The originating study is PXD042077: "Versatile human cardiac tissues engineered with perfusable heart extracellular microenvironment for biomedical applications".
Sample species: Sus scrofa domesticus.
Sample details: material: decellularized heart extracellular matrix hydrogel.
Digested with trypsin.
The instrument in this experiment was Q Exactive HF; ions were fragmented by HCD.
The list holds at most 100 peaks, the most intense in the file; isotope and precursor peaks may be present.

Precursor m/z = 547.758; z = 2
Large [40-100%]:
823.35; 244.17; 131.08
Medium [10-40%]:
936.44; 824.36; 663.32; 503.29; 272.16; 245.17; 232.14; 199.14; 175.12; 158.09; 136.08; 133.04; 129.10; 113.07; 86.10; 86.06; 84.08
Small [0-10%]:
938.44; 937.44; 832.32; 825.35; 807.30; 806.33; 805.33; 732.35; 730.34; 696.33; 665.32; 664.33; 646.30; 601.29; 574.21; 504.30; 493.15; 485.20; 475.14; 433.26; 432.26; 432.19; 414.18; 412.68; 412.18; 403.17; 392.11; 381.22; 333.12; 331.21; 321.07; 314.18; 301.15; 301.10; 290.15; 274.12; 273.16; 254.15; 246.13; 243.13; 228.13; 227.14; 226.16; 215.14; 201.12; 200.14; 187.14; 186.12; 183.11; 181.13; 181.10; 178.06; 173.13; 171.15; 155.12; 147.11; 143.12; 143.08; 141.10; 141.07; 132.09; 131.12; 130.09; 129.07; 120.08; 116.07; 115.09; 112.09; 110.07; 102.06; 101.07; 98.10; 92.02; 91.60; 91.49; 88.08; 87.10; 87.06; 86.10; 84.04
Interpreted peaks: 175.12 is y1, 232.14 is y2, 331.21 is y3, 432.26 is y4, 503.29 is y5, 663.32 is y6, 823.35 is y7, 412.18 is y7^2+, 936.44 is y8, 272.16 is b2, 432.19 is b3, 158.09 is y1-NH3, 314.18 is y3-NH3, 646.30 is y6-NH3, 806.33 is y7-NH3, 403.17 is y7-H2O^2+, 254.15 is b2-H2O, 414.18 is b3-H2O, 574.21 is b4-H2O, 131.08 is a1, 244.17 is a2, 173.13 is internal TV-CO, 183.11 is internal TV-H2O, 201.12 is internal TV, 246.13 is internal LC[Carbamidomethyl]-CO, 274.12 is internal LC[Carbamidomethyl], 321.07 is internal C[Carbamidomethyl]C[Carbamidomethyl], 333.12 is internal C[Carbamidomethyl]AT, 392.11 is internal C[Carbamidomethyl]C[Carbamidomethyl]A, 493.15 is internal C[Carbamidomethyl]C[Carbamidomethyl]AT, 86.10 is immonium L/I, 112.09 is immonium R-NH3, 133.04 is immonium C(cam), 87.10 is immonium L/I M+1, 132.09 is a1 M+1, 245.17 is a2 M+1, 273.16 is b2 M+1, 412.68 is y7^2+ M+1, 433.26 is y4 M+1, 504.30 is y5 M+1, 664.33 is y6 M+1, 824.36 is y7 M+1, 825.35 is y7 M+2, 937.44 is y8 M+1, 938.44 is y8 M+2
Top candidate: [Carbamidomethyl]-TLC[Carbamidomethyl]C[Carbamidomethyl]ATVGR
Match confidence: fair, 75%
Alternatives: none close
Observed mass: 1093.501 Da